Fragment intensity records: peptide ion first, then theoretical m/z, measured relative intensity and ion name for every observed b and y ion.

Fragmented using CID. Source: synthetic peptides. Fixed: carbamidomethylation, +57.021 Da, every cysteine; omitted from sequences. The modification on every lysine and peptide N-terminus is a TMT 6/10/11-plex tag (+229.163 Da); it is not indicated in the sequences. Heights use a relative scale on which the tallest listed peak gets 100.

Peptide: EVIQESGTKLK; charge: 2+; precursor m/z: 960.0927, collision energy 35
- 359.2128[49] [b1]
- 376.2757[32] [y1]
- 458.2812[61] [b2]
- 489.3598[22] [y2]
- 502.8470[4] [y5²⁺]
- 546.3631[21] [y6²⁺]
- 571.3653[58] [b3]
- 610.8843[6] [y7²⁺]
- 674.9136[15] [y8²⁺]
- 699.4238[51] [b4]
- 715.9164[24] [b9²⁺]
- 731.4557[11] [y9²⁺]
- 772.4584[34] [b10²⁺]
- 780.9899[34] [y10²⁺]
- 828.4664[70] [b5]
- 846.6177[29] [y3]
- 915.4985[29] [b6]
- 947.6653[9] [y4]
- 972.5200[8] [b7]
- 1004.6868[42] [y5]
- 1073.5676[18] [b8]
- 1091.7189[100] [y6]
- 1220.7615[54] [y7]
- 1348.8201[49] [y8]
- 1430.8256[25] [b9]
- 1461.9041[44] [y9]
- 1543.9095[34] [b10]
- 1560.9725[24] [y10]

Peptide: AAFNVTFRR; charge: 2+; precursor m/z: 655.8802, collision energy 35
- 301.2073[6] [b1]
- 331.2201[1] [y2]
- 372.2444[6] [b2]
- 478.2885[1] [y3]
- 505.7802[3] [y8²⁺]
- 519.3129[5] [b3]
- 568.8243[22] [b8²⁺]
- 579.3362[8] [y4]
- 633.3558[41] [b4]
- 678.4045[2] [y5]
- 732.4242[10] [b5]
- 792.4475[2] [y6]
- 833.4719[8] [b6]
- 939.5159[2] [y7]
- 980.5403[8] [b7]
- 1010.5530[3] [y8]
- 1136.6414[100] [b8]

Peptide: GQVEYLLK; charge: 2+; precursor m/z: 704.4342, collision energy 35
- 287.1917[15] [b1]
- 376.2757[93] [y1]
- 415.2502[62] [b2]
- 489.3598[80] [y2]
- 514.3187[40] [b3]
- 602.4438[53] [y3]
- 643.3613[100] [b4]
- 765.5072[97] [y4]
- 806.4246[61] [b5]
- 894.5498[66] [y5]
- 919.5087[85] [b6]
- 993.6182[48] [y6]
- 1032.5928[71] [b7]
- 1121.6768[10] [y7]

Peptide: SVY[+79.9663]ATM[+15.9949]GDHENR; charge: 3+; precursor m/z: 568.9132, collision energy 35
- 175.1190[9] [y1]
- 278.1353[64] [y4²⁺]
- 289.1619[73] [y2]
- 317.2022[6] [b1]
- 335.6488[9] [y5²⁺]
- 364.1595[53] [y6²⁺]
- 416.2707[33] [b2]
- 418.2045[44] [y3]
- 437.6772[59] [y7²⁺]
- 488.2011[22] [y8²⁺]
- 523.7196[14] [y9²⁺]
- 555.2634[48] [y4]
- 644.2676[25] [b9²⁺]
- 645.2344[7] [y10²⁺]
- 659.3003[31] [b3]
- 670.2903[17] [y5]
- 694.7687[13] [y11²⁺]
- 708.7888[100] [b10²⁺]
- 727.3118[84] [y6]
- 730.3374[44] [b4]
- 765.8103[26] [b11²⁺]
- 831.3851[35] [b5]
- 874.3472[13] [y7]
- 975.3949[2] [y8]
- 978.4205[12] [b6]
- 1035.4420[2] [b7]
- 1150.4689[11] [b8]

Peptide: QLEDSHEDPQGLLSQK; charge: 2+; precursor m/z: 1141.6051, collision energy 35
- 358.2288[3] [b1]
- 376.2757[3] [y1]
- 471.3128[3] [b2]
- 504.3343[2] [y2]
- 591.3663[8] [y3]
- 592.2751[2] [b8²⁺]
- 600.3555[7] [b3]
- 704.4504[5] [y4]
- 715.3824[34] [b4]
- 733.3415[1] [b11²⁺]
- 784.4175[2] [y12²⁺]
- 802.4144[6] [b5]
- 817.5345[2] [y5]
- 874.5559[9] [y6]
- 939.4733[7] [b6]
- 962.9943[2] [y15²⁺]
- 1068.5159[12] [b7]
- 1099.6672[100] [y8]
- 1183.5428[78] [b8]
- 1214.6942[8] [y9]
- 1343.7368[4] [y10]
- 1408.6542[3] [b10]
- 1465.6757[1] [b11]
- 1480.7958[3] [y11]
- 1567.8278[12] [y12]
- 1578.7598[2] [b12]
- 1682.8547[2] [y13]
- 1691.8438[3] [b13]
- 1924.9813[1] [y15]